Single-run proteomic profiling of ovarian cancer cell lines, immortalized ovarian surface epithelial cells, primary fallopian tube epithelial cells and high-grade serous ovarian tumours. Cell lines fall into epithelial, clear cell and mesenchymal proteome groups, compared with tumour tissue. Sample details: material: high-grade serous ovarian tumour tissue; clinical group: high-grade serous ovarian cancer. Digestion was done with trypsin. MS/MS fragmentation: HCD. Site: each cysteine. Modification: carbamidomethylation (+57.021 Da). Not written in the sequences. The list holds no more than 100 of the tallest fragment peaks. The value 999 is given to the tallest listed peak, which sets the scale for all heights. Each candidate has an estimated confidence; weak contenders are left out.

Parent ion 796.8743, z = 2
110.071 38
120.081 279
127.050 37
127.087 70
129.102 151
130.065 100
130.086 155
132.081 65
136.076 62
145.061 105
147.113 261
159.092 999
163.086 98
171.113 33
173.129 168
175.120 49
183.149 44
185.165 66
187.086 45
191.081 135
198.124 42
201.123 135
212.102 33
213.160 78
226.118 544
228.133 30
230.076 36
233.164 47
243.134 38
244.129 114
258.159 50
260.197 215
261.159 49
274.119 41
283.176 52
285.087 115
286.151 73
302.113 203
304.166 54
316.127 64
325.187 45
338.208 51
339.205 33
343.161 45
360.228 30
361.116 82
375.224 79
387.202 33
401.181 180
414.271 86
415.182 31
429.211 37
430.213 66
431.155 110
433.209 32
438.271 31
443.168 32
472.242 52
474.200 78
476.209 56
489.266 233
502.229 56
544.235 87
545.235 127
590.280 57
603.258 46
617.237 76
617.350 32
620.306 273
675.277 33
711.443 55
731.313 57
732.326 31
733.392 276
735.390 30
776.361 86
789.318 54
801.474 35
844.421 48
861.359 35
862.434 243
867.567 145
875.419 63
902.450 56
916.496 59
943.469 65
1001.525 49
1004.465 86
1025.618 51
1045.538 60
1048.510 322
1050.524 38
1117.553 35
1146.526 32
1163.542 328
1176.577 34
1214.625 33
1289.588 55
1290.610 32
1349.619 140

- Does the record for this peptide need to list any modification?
  Yes. Modification(s): carbamylation on the N-terminus.

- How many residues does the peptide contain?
  Its length is 12 residues.

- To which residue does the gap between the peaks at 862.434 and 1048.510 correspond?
  Taking the difference yields 186.076, in agreement with tryptophan (W), residue mass 186.079.

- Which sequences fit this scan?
  * [Carbamyl]-TVWDWELMNDIK 99%

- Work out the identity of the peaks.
  147.11: y(1), 260.20: y(2), 375.22: y(3), 489.27: y(4), 620.31: y(5), 733.39: y(6), 862.43: y(7), 1048.51: y(8), 1163.54: y(9), 1349.62: y(10), 145.06: b(1), 244.13: b(2), 430.21: b(3), 545.24: b(4), 731.31: b(5), 129.10: y(1)-H2O, 130.09: y(1)-NH3, 472.24: y(4)-NH3, 844.42: y(7)-H2O, 226.12: b(2)-H2O, 230.08: internal ND, 243.13: internal EL, 274.12: internal WD-CO, 302.11: internal WD, 316.13: internal WE, 343.16: internal NDI, 361.12: internal MND, 401.18: internal VWD, 429.21: internal WEL, 431.16: internal DWE, 474.20: internal LMND, 617.24: internal WDWE, 159.09: imm(W)